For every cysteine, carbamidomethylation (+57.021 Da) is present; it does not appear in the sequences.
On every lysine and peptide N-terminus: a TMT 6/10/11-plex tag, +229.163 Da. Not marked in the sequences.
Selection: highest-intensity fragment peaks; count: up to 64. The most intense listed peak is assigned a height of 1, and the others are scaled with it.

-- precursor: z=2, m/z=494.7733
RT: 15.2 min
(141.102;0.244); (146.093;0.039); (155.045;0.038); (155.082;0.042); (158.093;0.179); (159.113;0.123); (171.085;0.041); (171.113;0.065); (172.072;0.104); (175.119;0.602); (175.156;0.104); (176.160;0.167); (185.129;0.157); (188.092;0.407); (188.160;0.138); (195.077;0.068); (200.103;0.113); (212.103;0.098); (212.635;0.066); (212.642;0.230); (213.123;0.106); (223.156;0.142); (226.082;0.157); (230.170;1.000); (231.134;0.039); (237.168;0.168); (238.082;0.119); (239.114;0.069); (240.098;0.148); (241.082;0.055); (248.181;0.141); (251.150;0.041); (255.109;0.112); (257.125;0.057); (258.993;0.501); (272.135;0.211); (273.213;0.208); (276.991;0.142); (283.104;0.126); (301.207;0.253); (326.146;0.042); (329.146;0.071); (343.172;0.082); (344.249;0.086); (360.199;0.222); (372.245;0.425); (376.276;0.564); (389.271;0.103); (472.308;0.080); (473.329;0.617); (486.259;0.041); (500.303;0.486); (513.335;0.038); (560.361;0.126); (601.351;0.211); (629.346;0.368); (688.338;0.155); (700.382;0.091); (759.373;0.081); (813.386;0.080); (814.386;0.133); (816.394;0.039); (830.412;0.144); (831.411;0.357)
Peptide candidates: {"AAQEANR": "99%"}
Monoisotopic mass: 987.5300 Da; Matched intensity: 42%; Bond coverage: 6 of 6; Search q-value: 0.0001; Source protein: CAP-Gly domain-containing linker protein 1 (Clip1, Q922J3); Species: Mus musculus; Precursor neutral mass: 987.532 Da
Peak assignments: y1 +R 175.119 | y3 +AN 360.199 | y6 +AQE 688.338 | b1 +A 301.207 | b2 +A 372.245 | b3 +Q 500.303 | b4 +E 629.346 | b5 +A 700.382 | y1-17 158.093 | y2-17 272.135 | y3-17 343.172 | a1 273.213 | a2 344.249 | a3 472.308 | a4 601.351 | precursor-17^2 486.259 | internal AQE 329.146 | tag ion 230.170

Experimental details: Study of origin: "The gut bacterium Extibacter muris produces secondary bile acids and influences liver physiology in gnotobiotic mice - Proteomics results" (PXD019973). The sample was prepared from Mus musculus. The sample: material: liver. enzyme=trypsin. Mass spectrometer: Q Exactive HF.